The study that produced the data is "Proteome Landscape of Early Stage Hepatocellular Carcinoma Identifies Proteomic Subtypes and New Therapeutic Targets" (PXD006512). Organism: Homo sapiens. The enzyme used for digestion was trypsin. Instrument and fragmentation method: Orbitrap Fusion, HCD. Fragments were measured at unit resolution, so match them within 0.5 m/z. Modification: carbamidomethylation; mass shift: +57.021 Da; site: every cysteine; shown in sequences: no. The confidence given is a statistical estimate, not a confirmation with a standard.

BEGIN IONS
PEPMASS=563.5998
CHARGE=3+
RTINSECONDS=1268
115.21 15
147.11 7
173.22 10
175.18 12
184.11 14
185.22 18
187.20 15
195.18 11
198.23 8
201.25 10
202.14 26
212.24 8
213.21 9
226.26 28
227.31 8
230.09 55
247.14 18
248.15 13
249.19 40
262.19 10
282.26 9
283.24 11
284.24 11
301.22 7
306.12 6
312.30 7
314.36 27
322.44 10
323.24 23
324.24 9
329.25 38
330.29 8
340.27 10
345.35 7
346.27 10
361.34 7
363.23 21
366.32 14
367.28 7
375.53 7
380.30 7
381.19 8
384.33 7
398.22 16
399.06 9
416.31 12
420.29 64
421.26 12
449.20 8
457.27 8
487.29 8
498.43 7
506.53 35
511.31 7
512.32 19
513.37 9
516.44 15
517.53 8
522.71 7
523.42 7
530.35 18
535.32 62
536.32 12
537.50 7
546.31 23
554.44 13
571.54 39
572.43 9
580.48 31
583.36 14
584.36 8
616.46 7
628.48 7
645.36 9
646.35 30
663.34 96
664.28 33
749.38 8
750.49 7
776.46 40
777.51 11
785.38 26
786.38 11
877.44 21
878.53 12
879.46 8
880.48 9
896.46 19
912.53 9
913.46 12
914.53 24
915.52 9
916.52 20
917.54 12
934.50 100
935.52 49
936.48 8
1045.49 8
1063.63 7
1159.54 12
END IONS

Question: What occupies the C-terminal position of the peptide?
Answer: R, that is, arginine.

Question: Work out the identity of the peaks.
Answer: y1 (175.18) | y2 (262.19) | y3 (363.23) | y4 (420.29) | y5 (535.32) | y6 (663.34) | y7 (776.46) | y8 (877.44) | y9 (934.50) | y11 (1159.54) | y11^2 (580.48) | b2 (230.09) | b3 (329.25) | b4 (416.31) | b5 (530.35) | b9 (913.46) | b9^2 (457.27) | y3-H2O (345.35) | y6-H2O (645.36) | y6-NH3 (646.35) | y10-NH3 (1045.49) | y12-H2O^2 (628.48) | a2 (202.14) | a3 (301.22) | y4 13C (421.26) | y5 13C (536.32) | y6 13C (664.28) | y7 13C (777.51) | y8 13C (878.53) | y9 13C (935.52)

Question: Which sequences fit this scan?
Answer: NDVSNPQGTLQDGTSR - 99%

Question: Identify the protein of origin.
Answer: Alcohol dehydrogenase 1A (ADH1A, P07327), residues 115 to 130.

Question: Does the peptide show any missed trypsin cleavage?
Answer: No missed cleavages.

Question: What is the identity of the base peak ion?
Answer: The annotation at m/z 934.50 is y9, which stands for the last 9 residues (GTLQDGTSR), charge 1+.

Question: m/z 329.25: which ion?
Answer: mz=329.25; ion=b3; description=the first 3 residues (NDV), charge 1+